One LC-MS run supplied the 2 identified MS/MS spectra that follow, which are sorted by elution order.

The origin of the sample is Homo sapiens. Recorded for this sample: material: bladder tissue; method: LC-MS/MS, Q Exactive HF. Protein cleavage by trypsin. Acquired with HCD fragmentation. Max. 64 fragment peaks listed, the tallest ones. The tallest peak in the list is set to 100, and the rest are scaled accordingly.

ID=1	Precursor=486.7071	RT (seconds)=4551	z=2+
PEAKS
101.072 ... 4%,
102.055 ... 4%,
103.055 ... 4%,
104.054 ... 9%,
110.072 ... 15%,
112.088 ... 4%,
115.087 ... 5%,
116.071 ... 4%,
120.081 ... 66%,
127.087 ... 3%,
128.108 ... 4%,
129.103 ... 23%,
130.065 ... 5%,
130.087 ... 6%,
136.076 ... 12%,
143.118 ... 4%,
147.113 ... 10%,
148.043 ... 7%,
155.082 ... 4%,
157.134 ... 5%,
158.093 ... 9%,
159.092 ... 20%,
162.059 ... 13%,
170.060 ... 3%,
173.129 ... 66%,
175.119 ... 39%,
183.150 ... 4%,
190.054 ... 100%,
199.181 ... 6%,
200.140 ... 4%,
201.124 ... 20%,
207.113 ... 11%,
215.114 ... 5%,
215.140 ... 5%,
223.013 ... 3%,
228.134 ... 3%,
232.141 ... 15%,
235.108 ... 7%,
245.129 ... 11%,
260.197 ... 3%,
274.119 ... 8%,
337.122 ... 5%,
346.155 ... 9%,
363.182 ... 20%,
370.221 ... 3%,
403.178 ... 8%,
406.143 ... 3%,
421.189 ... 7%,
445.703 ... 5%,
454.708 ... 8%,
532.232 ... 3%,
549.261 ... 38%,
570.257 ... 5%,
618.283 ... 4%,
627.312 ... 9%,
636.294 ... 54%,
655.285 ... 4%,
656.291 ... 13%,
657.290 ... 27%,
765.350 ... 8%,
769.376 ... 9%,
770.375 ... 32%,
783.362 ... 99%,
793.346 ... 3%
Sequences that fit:
1. [Acetyl]-M[Oxidation]FSWMGR | 99%
Mass error: +0.3 ppm
Bonds covered: 6 of 6
From protein: EH domain-containing protein 4 (EHD4, Q9H223)
Ions assigned: [(104.05, "imm(M)"), (112.09, "imm(R-NH3)"), (120.08, "imm(F)"), (158.09, "y1-NH3"), (159.09, "imm(W)"), (162.06, "a1"), (175.12, "y1"), (190.05, "b1"), (207.11, "internal FS-CO"), (215.11, "y2-NH3"), (232.14, "y2"), (235.11, "internal FS"), (274.12, "internal SW"), (337.12, "b2"), (346.16, "y3-NH3"), (363.18, "y3"), (403.18, "internal FSW-H2O"), (406.14, "b3-H2O"), (421.19, "internal FSW"), (454.71, "parent-CH4SO^2+"), (532.23, "y4-NH3"), (549.26, "y4"), (618.28, "y5-H2O"), (636.29, "y5"), (765.35, "y6-H2O"), (783.36, "y6")]

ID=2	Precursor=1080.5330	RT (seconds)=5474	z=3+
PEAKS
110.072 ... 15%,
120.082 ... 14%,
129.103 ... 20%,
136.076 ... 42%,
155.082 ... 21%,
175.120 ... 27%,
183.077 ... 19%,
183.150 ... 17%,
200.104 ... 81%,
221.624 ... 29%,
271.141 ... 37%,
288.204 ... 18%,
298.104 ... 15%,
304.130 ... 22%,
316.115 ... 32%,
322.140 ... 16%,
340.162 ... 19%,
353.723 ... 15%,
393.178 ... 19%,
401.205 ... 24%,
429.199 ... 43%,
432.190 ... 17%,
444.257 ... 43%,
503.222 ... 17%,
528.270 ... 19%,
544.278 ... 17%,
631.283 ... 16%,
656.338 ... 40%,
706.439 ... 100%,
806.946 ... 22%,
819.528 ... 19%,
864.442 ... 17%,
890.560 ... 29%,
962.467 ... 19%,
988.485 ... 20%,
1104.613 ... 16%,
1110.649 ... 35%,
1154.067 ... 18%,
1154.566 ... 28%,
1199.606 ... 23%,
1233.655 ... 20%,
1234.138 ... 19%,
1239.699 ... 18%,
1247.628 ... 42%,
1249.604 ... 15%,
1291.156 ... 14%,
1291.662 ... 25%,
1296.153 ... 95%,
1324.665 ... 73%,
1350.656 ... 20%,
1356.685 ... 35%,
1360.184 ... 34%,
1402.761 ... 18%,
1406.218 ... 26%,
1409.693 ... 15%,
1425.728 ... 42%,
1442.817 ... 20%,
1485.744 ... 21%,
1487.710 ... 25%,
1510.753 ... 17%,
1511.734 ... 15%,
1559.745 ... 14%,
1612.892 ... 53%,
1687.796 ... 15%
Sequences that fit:
1. AQASYAGPPPTVAELVEAHTNFGFQPDTAPR | 90%
Mass error: +2.7 ppm
Bonds covered: 14 of 30
From protein: Epithelial sodium channel subunit beta (SCNN1B, P51168)
Ions assigned: [(110.07, "imm(H)"), (120.08, "imm(F)"), (136.08, "imm(Y)"), (155.08, "internal GP"), (175.12, "y1"), (183.08, "b2-NH3"), (200.10, "b2"), (271.14, "b3"), (304.13, "internal ASY-H2O"), (322.14, "internal ASY"), (340.16, "b4-H2O"), (393.18, "internal ASYA"), (401.21, "internal TVAE"), (444.26, "y4"), (503.22, "b5-H2O"), (631.28, "b7-H2O"), (656.34, "y6"), (988.49, "y9"), (1247.63, "y23^2+"), (1249.60, "y11"), (1296.15, "y24^2+"), (1324.67, "y25^2+"), (1350.66, "y12"), (1360.18, "y26^2+"), (1487.71, "y13"), (1511.73, "y29-H2O^2+"), (1687.80, "y15")]